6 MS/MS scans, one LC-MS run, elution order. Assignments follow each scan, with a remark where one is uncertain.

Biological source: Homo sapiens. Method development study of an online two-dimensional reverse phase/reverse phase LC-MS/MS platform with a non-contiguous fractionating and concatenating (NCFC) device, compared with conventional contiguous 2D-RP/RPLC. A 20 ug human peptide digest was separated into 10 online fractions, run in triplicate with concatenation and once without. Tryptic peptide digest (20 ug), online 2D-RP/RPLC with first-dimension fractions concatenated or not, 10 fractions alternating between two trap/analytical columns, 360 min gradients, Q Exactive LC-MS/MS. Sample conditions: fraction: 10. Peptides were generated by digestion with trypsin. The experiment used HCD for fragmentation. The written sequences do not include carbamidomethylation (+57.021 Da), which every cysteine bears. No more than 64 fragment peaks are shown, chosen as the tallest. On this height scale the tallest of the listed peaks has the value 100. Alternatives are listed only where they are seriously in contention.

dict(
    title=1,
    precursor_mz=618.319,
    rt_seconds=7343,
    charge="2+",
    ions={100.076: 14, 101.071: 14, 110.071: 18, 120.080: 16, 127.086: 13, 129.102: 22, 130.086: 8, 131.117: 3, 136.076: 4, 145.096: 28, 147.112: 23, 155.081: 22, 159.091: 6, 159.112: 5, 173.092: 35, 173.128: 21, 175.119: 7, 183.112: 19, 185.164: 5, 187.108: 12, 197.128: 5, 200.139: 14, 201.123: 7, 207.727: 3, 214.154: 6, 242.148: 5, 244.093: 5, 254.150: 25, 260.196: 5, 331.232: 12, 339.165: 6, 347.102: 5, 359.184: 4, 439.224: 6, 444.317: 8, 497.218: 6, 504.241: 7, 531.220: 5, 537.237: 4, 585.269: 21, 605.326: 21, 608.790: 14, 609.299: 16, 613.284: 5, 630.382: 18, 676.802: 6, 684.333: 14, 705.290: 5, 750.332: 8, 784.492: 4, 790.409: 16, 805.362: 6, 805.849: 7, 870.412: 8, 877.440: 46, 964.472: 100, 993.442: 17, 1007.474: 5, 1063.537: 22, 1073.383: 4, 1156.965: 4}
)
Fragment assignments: 147.112 (y1) | 260.196 (y2) | 331.232 (y3) | 444.317 (y4) | 630.382 (y6) | 790.409 (y7) | 877.440 (y8) | 439.224 (y8++) | 964.472 (y9) | 1063.537 (y10) | 173.092 (b2) | 129.102 (y1-H2O) | 130.086 (y1-NH3) | 155.081 (b2-H2O) | 254.150 (b3-H2O) | 145.096 (a2) | 159.112 (internal-VS-CO) | 173.128 (internal-TV-CO) | 183.112 (internal-TV-H2O) | 187.108 (internal-VS) | 201.123 (internal-TV) | 347.102 (internal-CGE)
Leading candidate: ATVSSCGELALK (prob. 99%)
PTMs: only the fixed ones | Measured neutral mass: 1234.623 Da | Order taken from the database: A1-T2, G7-E8

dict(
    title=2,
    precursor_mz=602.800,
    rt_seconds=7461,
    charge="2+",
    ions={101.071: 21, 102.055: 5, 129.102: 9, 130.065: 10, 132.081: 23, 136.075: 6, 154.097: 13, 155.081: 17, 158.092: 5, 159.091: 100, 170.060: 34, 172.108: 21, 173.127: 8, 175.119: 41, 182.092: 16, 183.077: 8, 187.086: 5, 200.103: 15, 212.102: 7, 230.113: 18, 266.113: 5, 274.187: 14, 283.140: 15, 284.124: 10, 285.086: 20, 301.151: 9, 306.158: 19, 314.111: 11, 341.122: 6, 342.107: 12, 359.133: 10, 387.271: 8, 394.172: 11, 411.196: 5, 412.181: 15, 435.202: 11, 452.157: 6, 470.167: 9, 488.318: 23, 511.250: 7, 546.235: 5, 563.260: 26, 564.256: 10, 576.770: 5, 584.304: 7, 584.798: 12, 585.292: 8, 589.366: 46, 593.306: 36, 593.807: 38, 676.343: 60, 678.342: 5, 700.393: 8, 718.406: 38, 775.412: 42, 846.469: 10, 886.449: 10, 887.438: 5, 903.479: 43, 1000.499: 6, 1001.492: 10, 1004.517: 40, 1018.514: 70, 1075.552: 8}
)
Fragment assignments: 175.119 (y1) | 306.158 (y2) | 435.202 (y3) | 563.260 (y4) | 676.343 (y5) | 775.412 (y6) | 903.479 (y7) | 1004.517 (y8) | 1075.552 (y9) | 200.103 (b2) | 301.151 (b3) | 158.092 (y1-NH3) | 546.235 (y4-NH3) | 886.449 (y7-NH3) | 182.092 (b2-H2O) | 183.077 (b2-NH3) | 283.140 (b3-H2O) | 284.124 (b3-NH3) | 411.196 (b4-H2O) | 412.181 (b4-NH3) | 511.250 (b5-NH3) | 101.071 (a1) | 172.108 (a2) | 593.306 (parent-H2O++) | 212.102 (internal-TQ-H2O) | 230.113 (internal-TQ) | 102.055 (imm. E) | 593.807 (parent-H2O++ isotope)
Leading candidate: QATQVLQEMR as its M+1 isotope (prob. 90%)
PTMs: none | Measured neutral mass: 1203.585 Da (M+1 peak) | Order taken from the database: none

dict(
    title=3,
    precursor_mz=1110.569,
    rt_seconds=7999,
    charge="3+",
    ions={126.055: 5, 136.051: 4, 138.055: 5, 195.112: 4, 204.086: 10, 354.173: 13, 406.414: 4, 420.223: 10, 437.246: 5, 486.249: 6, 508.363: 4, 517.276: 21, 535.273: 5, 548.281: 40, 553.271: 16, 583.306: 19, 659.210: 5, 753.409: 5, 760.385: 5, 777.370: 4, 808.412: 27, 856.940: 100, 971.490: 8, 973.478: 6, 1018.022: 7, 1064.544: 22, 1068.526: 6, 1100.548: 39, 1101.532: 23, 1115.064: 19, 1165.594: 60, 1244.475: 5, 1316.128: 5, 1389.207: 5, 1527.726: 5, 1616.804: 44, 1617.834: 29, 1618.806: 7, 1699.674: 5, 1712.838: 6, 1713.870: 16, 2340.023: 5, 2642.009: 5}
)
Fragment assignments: 971.490 (y9) | 486.249 (y9++) | 1165.594 (y11) | 583.306 (y11++) | 808.412 (y15++) | 856.940 (y16++) | 1018.022 (y19++) | 1115.064 (y21++) | 553.271 (b5) | 1100.548 (b10) | 1616.804 (b15) | 1713.870 (b16) | 195.112 (internal-PP) | 354.173 (internal-PQQ) | 420.223 (internal-QPPP) | 517.276 (internal-PPPPQ) | 548.281 (internal-PPPQQ)
Leading candidate: APQQQPPPQQPPPPQPPPQQPPPPPSYSPAR as its M+1 isotope (prob. 60%)
Measured neutral mass: 3328.685 Da (M+1 peak)

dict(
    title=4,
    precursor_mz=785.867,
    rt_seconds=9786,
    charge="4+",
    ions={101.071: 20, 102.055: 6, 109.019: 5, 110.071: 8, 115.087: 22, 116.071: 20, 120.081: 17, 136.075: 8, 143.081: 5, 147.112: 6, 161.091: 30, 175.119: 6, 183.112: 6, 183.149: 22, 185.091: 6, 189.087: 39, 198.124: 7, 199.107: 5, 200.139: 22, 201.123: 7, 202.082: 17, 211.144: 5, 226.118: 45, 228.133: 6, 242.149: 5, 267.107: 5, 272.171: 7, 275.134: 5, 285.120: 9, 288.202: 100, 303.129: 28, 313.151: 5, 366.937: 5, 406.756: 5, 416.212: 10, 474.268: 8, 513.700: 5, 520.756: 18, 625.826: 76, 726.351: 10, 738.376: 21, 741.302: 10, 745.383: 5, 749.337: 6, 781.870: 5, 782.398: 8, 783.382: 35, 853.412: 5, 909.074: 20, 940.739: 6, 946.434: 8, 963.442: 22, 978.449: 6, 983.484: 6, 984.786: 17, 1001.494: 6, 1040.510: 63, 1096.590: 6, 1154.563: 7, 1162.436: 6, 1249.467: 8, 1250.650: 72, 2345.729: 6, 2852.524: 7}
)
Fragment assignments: 175.119 (y1) | 288.202 (y2) | 474.268 (y4) | 726.351 (y6) | 783.382 (y7) | 983.484 (y9) | 1040.510 (y10) | 520.756 (y10++) | 1250.650 (y12) | 625.826 (y12++) | 738.376 (y14++) | 946.434 (y25+++) | 189.087 (b2) | 303.129 (b3) | 416.212 (b4) | 285.120 (b3-H2O) | 513.700 (b9-NH3++) | 161.091 (a2) | 275.134 (a3) | 183.112 (internal-LS-H2O) | 183.149 (internal-PI-CO) | 185.091 (internal-SP) | 198.124 (internal-PQ-CO) | 200.139 (internal-NL-CO) | 201.123 (internal-LS) | 202.082 (internal-SN) | 211.144 (internal-PI) | 226.118 (internal-PQ) | 228.133 (internal-NL) | 313.151 (internal-SPQ) | 101.071 (imm. Q) | 102.055 (imm. E) | 110.071 (imm. H) | 136.075 (imm. Y)
Leading candidate: TSNLSENCHLYEESPQPIGSLGHDADLR as its M+1 isotope (prob. 90%)
PTMs: only the fixed ones | Measured neutral mass: 3139.439 Da (M+1 peak) | Order taken from the database: T1-S2, S5-S14, P15-Q16, P17-I18, S20-L21, H23-D24, A25-D26

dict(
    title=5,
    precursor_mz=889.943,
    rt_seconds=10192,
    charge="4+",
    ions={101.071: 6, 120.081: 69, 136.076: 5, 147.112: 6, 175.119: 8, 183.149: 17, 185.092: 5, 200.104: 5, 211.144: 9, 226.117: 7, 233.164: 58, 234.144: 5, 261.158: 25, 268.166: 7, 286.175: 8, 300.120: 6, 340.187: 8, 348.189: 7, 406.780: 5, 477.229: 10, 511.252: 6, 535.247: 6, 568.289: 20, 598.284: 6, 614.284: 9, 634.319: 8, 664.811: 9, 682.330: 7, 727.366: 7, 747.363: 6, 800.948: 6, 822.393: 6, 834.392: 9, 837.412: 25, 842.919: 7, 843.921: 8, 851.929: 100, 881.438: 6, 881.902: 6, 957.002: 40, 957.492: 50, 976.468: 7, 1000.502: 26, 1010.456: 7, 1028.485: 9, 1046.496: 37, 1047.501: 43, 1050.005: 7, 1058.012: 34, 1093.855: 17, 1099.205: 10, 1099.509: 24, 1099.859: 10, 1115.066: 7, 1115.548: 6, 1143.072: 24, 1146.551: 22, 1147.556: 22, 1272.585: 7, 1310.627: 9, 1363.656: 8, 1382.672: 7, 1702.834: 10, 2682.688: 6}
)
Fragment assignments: 147.112 (y1) | 234.144 (y2) | 477.229 (y4) | 614.284 (y5) | 727.366 (y6) | 1363.656 (y13) | 682.330 (y13++) | 1702.834 (y16) | 851.929 (y16++) | 568.289 (y16+++) | 957.002 (y18++) | 1000.502 (y19++) | 1058.012 (y20++) | 1143.072 (y22++) | 837.412 (y24+++) | 1099.205 (y32+++) | 261.158 (b2) | 348.189 (b3) | 634.319 (b6) | 1046.496 (b10) | 664.811 (b13++) | 822.393 (b16++) | 842.919 (y16-H2O++) | 1028.485 (b10-H2O) | 1310.627 (b13-H2O) | 233.164 (a2) | 183.149 (internal-PL-CO) | 185.092 (internal-SP) | 200.104 (internal-AQ) | 211.144 (internal-PL) | 226.117 (internal-PQ) | 300.120 (internal-DSP) | 340.187 (internal-PLE) | 511.252 (internal-PQGLD) | 598.284 (internal-PQGLDS) | 101.071 (imm. Q) | 120.081 (imm. F) | 1047.501 (b10 isotope)
Leading candidate: FLSAQSHSTSPQGLDSPLPLEGSGAHQVLHNESK as its M+1 isotope (prob. 90%)
PTMs: none | Measured neutral mass: 3555.743 Da (M+1 peak) | Order taken from the database: F1-L2, A4-S6, H7-S10, P11-Q12, P17-L18, P19-E21, G22-V28, N31-E32

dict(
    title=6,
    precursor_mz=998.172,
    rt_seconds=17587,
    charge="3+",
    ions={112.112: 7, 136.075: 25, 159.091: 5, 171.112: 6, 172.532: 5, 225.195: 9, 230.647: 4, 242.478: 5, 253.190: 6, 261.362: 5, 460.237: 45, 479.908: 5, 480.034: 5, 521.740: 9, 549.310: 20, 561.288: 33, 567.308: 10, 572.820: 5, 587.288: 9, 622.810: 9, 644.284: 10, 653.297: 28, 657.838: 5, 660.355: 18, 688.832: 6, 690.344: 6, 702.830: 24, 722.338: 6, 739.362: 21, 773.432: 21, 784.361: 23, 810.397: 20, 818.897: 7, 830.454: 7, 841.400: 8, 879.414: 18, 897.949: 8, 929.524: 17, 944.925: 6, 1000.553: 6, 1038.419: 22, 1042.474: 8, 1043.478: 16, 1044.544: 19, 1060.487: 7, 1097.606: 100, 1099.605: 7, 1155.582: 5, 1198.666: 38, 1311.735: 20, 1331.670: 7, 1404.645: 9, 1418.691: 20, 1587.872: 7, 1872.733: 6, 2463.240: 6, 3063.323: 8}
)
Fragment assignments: 830.454 (y6) | 929.524 (y7) | 1000.553 (y8) | 1097.606 (y9) | 549.310 (y9++) | 1198.666 (y10) | 1311.735 (y11) | 1587.872 (y13) | 1038.419 (b9) | 653.297 (b12++) | 1404.645 (b13) | 702.830 (b13++) | 784.361 (b14++) | 644.284 (b12-H2O++) | 171.112 (a2) | 136.075 (imm. Y) | 159.091 (imm. W)
Leading candidate: TPECPSHTQPLGVYLLTPAVQDLWLR as its M+1 isotope (prob. 90%)
PTMs: only the fixed ones | Measured neutral mass: 2991.494 Da (M+1 peak) | Order taken from the database: T1-Q9, P10-G12, Q21-R26